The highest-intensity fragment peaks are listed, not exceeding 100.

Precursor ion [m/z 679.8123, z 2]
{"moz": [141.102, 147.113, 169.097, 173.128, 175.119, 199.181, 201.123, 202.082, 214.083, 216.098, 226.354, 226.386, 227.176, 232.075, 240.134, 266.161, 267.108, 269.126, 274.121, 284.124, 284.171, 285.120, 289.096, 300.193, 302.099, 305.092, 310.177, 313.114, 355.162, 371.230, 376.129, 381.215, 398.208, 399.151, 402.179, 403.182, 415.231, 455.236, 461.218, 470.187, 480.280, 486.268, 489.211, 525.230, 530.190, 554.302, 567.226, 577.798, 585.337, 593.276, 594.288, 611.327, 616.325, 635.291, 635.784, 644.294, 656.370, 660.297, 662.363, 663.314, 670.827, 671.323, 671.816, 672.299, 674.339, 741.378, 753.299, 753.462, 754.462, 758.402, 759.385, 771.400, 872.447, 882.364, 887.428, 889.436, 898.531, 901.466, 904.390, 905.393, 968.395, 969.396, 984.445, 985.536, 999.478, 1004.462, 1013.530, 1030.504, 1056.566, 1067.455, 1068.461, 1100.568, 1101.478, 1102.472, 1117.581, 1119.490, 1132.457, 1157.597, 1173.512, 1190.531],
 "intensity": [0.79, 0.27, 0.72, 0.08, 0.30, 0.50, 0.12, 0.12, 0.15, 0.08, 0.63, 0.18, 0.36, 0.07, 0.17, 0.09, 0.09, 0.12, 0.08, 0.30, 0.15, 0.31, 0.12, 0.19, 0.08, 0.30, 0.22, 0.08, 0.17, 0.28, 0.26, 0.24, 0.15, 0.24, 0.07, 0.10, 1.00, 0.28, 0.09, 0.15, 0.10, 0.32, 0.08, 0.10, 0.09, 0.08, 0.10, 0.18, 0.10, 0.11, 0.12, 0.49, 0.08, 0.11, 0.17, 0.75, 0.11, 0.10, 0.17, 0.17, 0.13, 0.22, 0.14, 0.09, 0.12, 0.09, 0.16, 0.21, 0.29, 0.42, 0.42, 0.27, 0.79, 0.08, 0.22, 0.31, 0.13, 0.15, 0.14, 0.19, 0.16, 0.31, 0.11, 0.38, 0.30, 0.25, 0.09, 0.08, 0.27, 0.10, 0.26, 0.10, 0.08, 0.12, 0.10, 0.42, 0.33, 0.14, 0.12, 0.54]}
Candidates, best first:
#1 APADDMFGVGNHK	99%
Mods: none | Molecular formula: C58H87N17O19S | Precursor error: +1.1 ppm | Share of listed intensity explained: 34% | Bond coverage: 11 of 12 | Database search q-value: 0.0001 | Protein: Rho GTPase-activating protein 21 (ARHGAP21, Q5T5U3) | Location: 1775-1787 | Order taken from the database: G10-N11
Fragment annotation:
| m/z | ion |
|---|---|
| 147.113 | y1 |
| 284.171 | y2 |
| 455.236 | y4 |
| 554.302 | y5 |
| 611.327 | y6 |
| 758.402 | y7 |
| 889.436 | y8 |
| 1004.462 | y9 |
| 1119.490 | y10 |
| 1190.531 | y11 |
| 644.294 | y12++ |
| 169.097 | b2 |
| 240.134 | b3 |
| 355.162 | b4 |
| 470.187 | b5 |
| 904.390 | b9 |
| 266.161 | y2-H2O |
| 1101.478 | y10-H2O |
| 1102.472 | y10-NH3 |
| 1173.512 | y11-NH3 |
| 635.291 | y12-H2O++ |
| 635.784 | y12-NH3++ |
| 141.102 | a2 |
| 284.124 | int PAD |
| 302.099 | int ADD |
| 399.151 | int PADD |
| 530.190 | int PADDM |

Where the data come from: The sample material stems from Homo sapiens. The sample: strain: MCF7; material: cells; extract: pan-14-3-3 immunoprecipitation. Digestion protease: trypsin. MS2 spectra: HCD, acquired on Orbitrap Exploris 480.